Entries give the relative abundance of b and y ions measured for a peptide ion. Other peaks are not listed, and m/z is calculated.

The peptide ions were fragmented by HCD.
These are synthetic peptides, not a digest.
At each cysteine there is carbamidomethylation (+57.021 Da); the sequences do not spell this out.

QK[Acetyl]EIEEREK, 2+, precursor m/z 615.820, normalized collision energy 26
> 147.113;17 (y1)
> 299.171;39 (b2)
> 428.214;17 (b3)
> 432.257;29 (y3)
> 542.767;64 (b8^2+)
> 551.791;34 (y8^2+)
> 561.299;46 (y4)
> 670.341;7 (b5)
> 690.342;59 (y5)
> 803.426;50 (y6)
> 932.468;100 (y7)
> 1102.574;6 (y8)

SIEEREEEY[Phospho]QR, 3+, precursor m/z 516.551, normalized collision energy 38
> 175.119;41 (y1)
> 201.123;17 (b2)
> 303.178;6 (y2)
> 545.222;18 (y7^2+)
> 546.207;16 (y3)
> 609.743;33 (y8^2+)
> 674.264;100 (y9^2+)
> 675.250;37 (y4)
> 687.266;6 (b10^2+)
> 730.806;6 (y10^2+)
> 804.292;6 (y5)
> 933.335;5 (y6)

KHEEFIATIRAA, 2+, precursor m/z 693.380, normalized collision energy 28
> 266.161;14 (b2)
> 317.193;3 (y3)
> 395.204;5 (b3)
> 430.277;2 (y4)
> 524.246;4 (b4)
> 531.325;5 (y5)
> 602.362;13 (y6)
> 613.338;3 (b10^2+)
> 629.333;100 (y11^2+)
> 648.857;4 (b11^2+)
> 671.315;3 (b5)
> 715.446;12 (y7)
> 784.399;4 (b6)
> 855.436;2 (b7)
> 862.515;14 (y8)
> 991.557;21 (y9)
> 1120.600;38 (y10)
> 1257.659;5 (y11)

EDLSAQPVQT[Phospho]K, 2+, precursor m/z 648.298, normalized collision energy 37
> 147.113;13 (y1)
> 245.077;92 (b2)
> 358.161;10 (b3)
> 456.185;8 (y3)
> 555.254;6 (y4)
> 652.307;100 (y5)
> 851.402;17 (y7)
> 938.434;23 (y8)

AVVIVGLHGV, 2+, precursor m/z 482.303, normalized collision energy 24
> 118.086;4 (y1)
> 171.113;63 (b2)
> 175.108;2 (y2)
> 270.181;61 (b3)
> 291.174;1 (y6^2+)
> 312.167;14 (y3)
> 347.716;4 (y7^2+)
> 383.265;30 (b4)
> 397.250;27 (y8^2+)
> 425.251;5 (y4)
> 482.272;69 (y5)
> 539.355;1 (b6)
> 581.341;100 (y6)
> 652.439;1 (b7)
> 694.425;81 (y7)
> 789.498;2 (b8)
> 793.493;97 (y8)

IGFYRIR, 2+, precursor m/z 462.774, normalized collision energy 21
> 171.113;21 (b2)
> 175.119;100 (y1)
> 288.203;11 (y2)
> 318.181;10 (b3)
> 377.722;32 (y5^2+)
> 406.232;51 (y6^2+)
> 607.367;11 (y4)
> 637.346;12 (b5)
> 750.430;59 (b6)
> 754.436;13 (y5)
> 811.457;20 (y6)